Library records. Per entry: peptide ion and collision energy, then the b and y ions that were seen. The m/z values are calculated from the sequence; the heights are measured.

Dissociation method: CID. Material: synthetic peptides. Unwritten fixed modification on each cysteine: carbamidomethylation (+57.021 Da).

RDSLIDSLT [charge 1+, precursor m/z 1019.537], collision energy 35
(700.362 100) b6+
(900.479 23) b8+
(585.336 5) b5+
(787.394 5) b7+
(472.251 1) b4+
(359.167 1) b3+
(435.209 1) y4+
(863.436 1) y8+
(748.409 1) y7+
(548.293 1) y5+
(661.377 1) y6+
(320.182 1) y3+

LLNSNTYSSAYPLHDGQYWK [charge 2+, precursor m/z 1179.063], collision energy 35
(1143.558 100) y9+
(1306.621 27) y10+
(681.336 21) y5+
(1551.723 20) y13+
(1065.979 19) y18++
(933.421 15) y7+
(1676.792 14) b15+
(1464.691 12) y12+
(1377.659 11) y11+
(796.362 10) y6+
(1714.786 9) y14+
(1008.958 8) y17++
(1561.765 8) b14+
(1214.569 7) b11+
(1815.834 5) y15+
(1051.505 4) b10+
(1861.871 4) b17+
(496.255 3) y3+
(1046.505 3) y8+
(1122.521 3) y19++
(965.442 2) y16++
(893.436 2) b8+
(1424.706 2) b13+
(806.404 2) b7+
(980.468 2) b9+
(781.386 1) b14++
(643.341 1) b6+
(542.293 1) b5+
(908.420 1) y15++
(931.439 1) b17++
(1929.877 1) y16+
(867.410 1) b16++
(333.192 1) y2+
(428.250 1) b4+
(689.333 1) y11++
(624.314 1) y4+
(1733.813 1) b16+
(341.218 1) b3+
(1311.622 1) b12+
(776.365 1) y13++

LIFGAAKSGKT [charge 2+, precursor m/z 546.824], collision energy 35
(433.740 100) y9++
(866.473 75) y9+
(719.405 28) y8+
(227.175 23) b2+
(374.244 22) b3+
(487.295 19) b10++
(591.346 14) y6+
(490.282 10) y10++
(520.309 8) y5+
(662.383 8) y7+
(502.302 7) b5+
(573.340 5) b6+
(392.214 5) y4+
(701.434 3) b7+
(973.583 3) b10+
(845.488 2) b9+
(431.265 2) b4+
(788.466 2) b8+
(360.206 2) y8++
(331.695 1) y7++
(305.182 1) y3+
(979.557 1) y10+
(248.160 1) y2+
(351.221 1) b7++
(423.248 1) b9++
(394.737 1) b8++
(296.177 1) y6++

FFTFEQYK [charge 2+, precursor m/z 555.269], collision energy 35
(815.393 100) y6+
(714.346 41) y5+
(567.277 21) y4+
(963.425 8) b7+
(438.235 7) y3+
(962.462 7) y7+
(800.361 3) b6+
(672.303 2) b5+
(295.144 2) b2+
(543.260 1) b4+
(310.176 1) y2+
(357.676 1) y5++
(284.142 1) y4++

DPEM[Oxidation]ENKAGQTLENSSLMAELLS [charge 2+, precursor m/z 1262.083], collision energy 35
(931.383 100) b8+
(1116.463 83) b10+
(988.404 51) b9+
(1217.510 50) b11+
(1153.020 41) b21++
(860.345 40) b7+
(1193.572 39) y11+
(732.250 33) b6+
(1096.478 32) b20++
(1064.529 29) y10+
(1091.522 20) y20++
(618.208 19) b5+
(830.860 19) b15++
(663.338 18) y6+
(776.422 13) y7+
(874.376 13) b16++
(950.486 12) y9+
(532.298 12) y5+
(863.454 11) y8+
(730.322 11) b13++
(896.461 10) y17++
(787.344 9) b14++
(489.165 8) b4+
(953.483 8) y18++
(461.261 5) y4+
(609.259 3) b11++

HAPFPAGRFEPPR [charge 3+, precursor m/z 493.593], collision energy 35
(635.838 100) y11++
(209.103 14) b2+
(671.357 9) y12++
(369.224 5) y3+
(555.778 4) b10++
(513.778 1) y9++
(465.251 1) y8++
(401.222 1) y6++
(645.336 1) y5+
(417.722 1) b8++
(429.733 1) y7++
(175.119 1) y1+
(604.304 1) b11++
(587.312 1) y10++
(621.314 1) b6+
(339.672 1) b7++
(801.437 1) y6+
(678.336 1) b7+
(453.224 1) b4+
(275.642 1) b5++
(858.458 1) y7+
(227.116 1) b4++
(185.116 1) y3++
(834.437 1) b8+
(311.161 1) b6++
(550.277 1) b5+
(1026.548 1) y9+
(272.172 1) y2+
(498.267 1) y4+

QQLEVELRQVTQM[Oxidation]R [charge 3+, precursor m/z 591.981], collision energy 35
(638.346 100) y10++
(702.867 73) y11++
(759.409 72) y12++
(524.290 58) y8++
(551.261 39) y4+
(467.748 17) y7++
(778.388 12) y6+
(650.329 10) y5+
(450.213 5) y3+
(499.251 5) b4+
(727.362 4) b6+
(823.438 4) y13++
(257.124 4) b2+
(276.134 4) y4++
(389.697 3) y6++
(322.154 3) y2+
(800.412 3) b13++
(562.807 2) b9++
(840.446 2) b7+
(370.208 2) b3+
(612.341 2) b10++
(598.320 1) b5+
(175.119 1) y1+
(934.489 1) y7+
(1124.606 1) b9+
(996.547 1) b8+

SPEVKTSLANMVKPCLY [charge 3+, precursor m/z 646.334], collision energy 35
(878.460 100) b16++
(579.795 44) b11++
(779.412 39) y6+
(629.329 30) b12++
(821.918 28) b15++
(680.344 25) y5+
(514.275 18) b10++
(552.249 12) y4+
(913.499 12) b9+
(812.433 10) y14++
(876.955 9) y15++
(541.298 8) b5+
(910.453 8) y7+
(693.376 7) b13++
(512.751 7) y8++
(1027.542 6) b10+
(842.462 6) b8+
(729.378 5) b7+
(413.203 5) b4+
(548.270 5) y9++
(762.899 4) y13++
(1024.495 3) y8+
(1257.651 3) b12+
(457.253 3) b9++
(455.196 3) y3+
(455.730 3) y7++
(925.481 2) y16++
(295.165 2) y2+
(314.135 2) b3+
(1158.582 1) b11+
(390.210 1) y6++
(365.193 1) b7++
(1095.533 1) y9+
(182.081 1) y1+
(185.092 1) b2+
(271.153 1) b5++
(1385.746 1) b13+
(1396.696 1) y12+

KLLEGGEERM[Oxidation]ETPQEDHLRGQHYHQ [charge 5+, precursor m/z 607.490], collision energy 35
(727.398 100) b7+
(822.885 40) y13++
(695.338 30) b12++
(588.294 27) y9++
(548.926 26) y13+++
(710.329 22) y11++
(872.415 19) b15++
(712.316 19) y5+
(917.437 11) b23+++
(929.928 11) b16++
(430.874 10) y10+++
(931.420 10) y23+++
(645.808 10) y10++
(644.814 9) b11++
(582.608 8) y14+++
(873.409 8) y14++
(807.893 7) b14++
(581.945 6) b15+++
(831.703 5) y20+++
(774.359 5) y12++
(774.710 5) b20+++
(769.682 4) y18+++
(580.292 4) b10++
(484.313 4) b4+
(584.258 4) y4+
(519.765 3) y8++
(355.270 3) b3+
(463.894 3) b12+++
(812.696 3) y19+++
(284.135 3) y2+
(447.199 2) y3+
(506.775 2) b9++
(242.186 2) b2+
(674.634 2) y16+++
(338.186 2) b9+++
(541.334 2) b5+
(925.439 2) y7+
(856.441 2) b8+
(598.356 2) b6+
(743.864 2) b13++
(473.889 1) y11+++
(703.669 1) b18+++
(387.197 1) b10+++
(496.245 1) b13+++
(516.575 1) y12+++
(538.931 1) b14+++
(224.103 1) y3++
(620.288 1) b16+++
(1175.582 1) y9+
(726.668 1) y17+++
(1012.542 1) b9+
(1375.651 1) b23++
(292.632 1) y4++
(385.172 1) y6++
(1011.448 1) y16++
(937.930 1) y15++
(428.724 1) b8++
(430.212 1) b11+++
(309.151 1) y7+++
(364.203 1) b7++
(998.457 1) b17++
(1389.668 1) b12+
(1225.590 1) b21++
(1294.120 1) b22++
(1038.523 1) y8+
(238.110 1) y5+++
(271.171 1) b5++
(1154.020 1) y18++
(257.117 1) y6+++
(1288.620 1) b11+
(195.424 1) y4+++
(1290.609 1) y10+
(1159.578 1) b10+
(1161.561 1) b20++
(1247.052 1) y20++
(1486.721 1) b13+
(1218.541 1) y19++
(1089.498 1) y17++
(1055.000 1) b18++
(963.123 1) b24+++

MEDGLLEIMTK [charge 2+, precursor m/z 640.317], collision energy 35
(1019.544 100) y9+
(734.412 76) y6+
(621.328 43) y5+
(546.223 27) b5+
(492.285 24) y4+
(904.517 23) y8+
(261.090 22) b2+
(379.201 19) y3+
(1148.587 14) y10+
(376.117 14) b3+
(901.434 14) b8+
(788.349 14) b7+
(659.307 12) b6+
(1032.474 11) b9+
(847.496 10) y7+
(1133.522 9) b10+
(510.276 8) y9++
(574.797 8) y10++
(248.160 7) y2+
(433.139 3) b4+
(424.252 3) y7++
(311.167 1) y5++

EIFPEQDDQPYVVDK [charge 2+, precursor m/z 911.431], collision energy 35
(716.833 100) y12++
(790.367 54) y13++
(1432.659 27) y12+
(720.393 17) y6+
(1461.653 7) b12+
(1102.469 7) b9+
(1206.564 7) y10+
(361.208 6) y3+
(1078.505 6) y9+
(848.451 5) y7+
(1560.722 4) b13+
(963.478 4) y8+
(460.277 2) y4+
(1335.606 2) y11+
(974.410 2) b8+
(859.383 2) b7+
(1675.749 2) b14+
(390.202 2) b3+
(1579.728 2) y13+
(1362.585 1) b11+
(744.356 1) b6+
(262.140 1) y2+
(616.298 1) b5+
(623.340 1) y5+
(846.909 1) y14++
(487.255 1) b4+
(603.786 1) y10++
(1199.521 1) b10+
(482.243 1) y8++